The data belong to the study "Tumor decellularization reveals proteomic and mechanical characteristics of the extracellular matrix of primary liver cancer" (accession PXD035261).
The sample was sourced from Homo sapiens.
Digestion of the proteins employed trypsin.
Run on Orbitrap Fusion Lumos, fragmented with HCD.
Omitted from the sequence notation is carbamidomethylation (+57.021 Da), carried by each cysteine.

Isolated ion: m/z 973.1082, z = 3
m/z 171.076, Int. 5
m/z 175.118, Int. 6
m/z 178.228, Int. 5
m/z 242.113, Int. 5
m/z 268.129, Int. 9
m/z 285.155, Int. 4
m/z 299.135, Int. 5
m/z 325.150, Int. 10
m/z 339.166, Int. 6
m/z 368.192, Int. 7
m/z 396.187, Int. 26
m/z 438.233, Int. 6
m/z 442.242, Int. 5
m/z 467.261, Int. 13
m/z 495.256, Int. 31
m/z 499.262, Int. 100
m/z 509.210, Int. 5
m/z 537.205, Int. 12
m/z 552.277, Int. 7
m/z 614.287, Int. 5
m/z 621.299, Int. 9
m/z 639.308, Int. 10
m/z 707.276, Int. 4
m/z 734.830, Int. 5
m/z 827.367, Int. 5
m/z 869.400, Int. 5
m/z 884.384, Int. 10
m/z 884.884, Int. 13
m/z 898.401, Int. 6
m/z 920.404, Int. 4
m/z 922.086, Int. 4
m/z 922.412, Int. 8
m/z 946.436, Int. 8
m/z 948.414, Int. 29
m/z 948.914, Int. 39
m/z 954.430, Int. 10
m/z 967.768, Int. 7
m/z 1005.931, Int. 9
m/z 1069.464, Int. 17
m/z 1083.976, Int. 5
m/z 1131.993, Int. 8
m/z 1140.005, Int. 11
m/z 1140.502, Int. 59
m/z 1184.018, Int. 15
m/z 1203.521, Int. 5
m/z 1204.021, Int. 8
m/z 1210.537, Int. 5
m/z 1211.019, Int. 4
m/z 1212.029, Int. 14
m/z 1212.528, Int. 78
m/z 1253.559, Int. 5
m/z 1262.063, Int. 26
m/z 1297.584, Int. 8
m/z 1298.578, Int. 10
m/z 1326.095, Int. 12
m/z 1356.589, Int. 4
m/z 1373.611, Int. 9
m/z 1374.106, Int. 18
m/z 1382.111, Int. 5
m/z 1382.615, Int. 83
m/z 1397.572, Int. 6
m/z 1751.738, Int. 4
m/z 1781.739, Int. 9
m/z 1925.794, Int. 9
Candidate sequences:
- GPP[Oxidation]GAVGSP[Oxidation]GVNGAP[Oxidation]GEAGRDGNP[Oxidation]GNDGPP[Oxidation]GR: 0.40
- GP[Oxidation]PGAVGSP[Oxidation]GVNGAP[Oxidation]GEAGRDGNP[Oxidation]GNDGPP[Oxidation]GR: 0.30
The site of the modification is ambiguous.
Identified fragments (best match): y5 499.26; y20^2 isotope 948.91; b6 495.26; y20^2 948.41; b5 396.19; y30-NH3^2 isotope 1374.11; y11 1069.46; y26^2 1212.03; a6 467.26; y18^2 isotope 884.88; y24^2 1140.01; y18^2 884.38; b4 325.15; b8 639.31; y30-NH3^2 1373.61; b3 268.13; b8-H2O 621.30; y26-NH3^2 isotope 1204.02; a5 368.19; b7 552.28; y9 898.40; int. PP[Oxidation]GAV 438.23; y1 175.12; int. PP[Oxidation]GA 339.17; y15^2 734.83; y26-NH3^2 1203.52; y4 442.24; y6 614.29; int. P[Oxidation]GA 242.11; y30^2 1382.11; y6-NH3^2 299.14; int. GAVG 285.16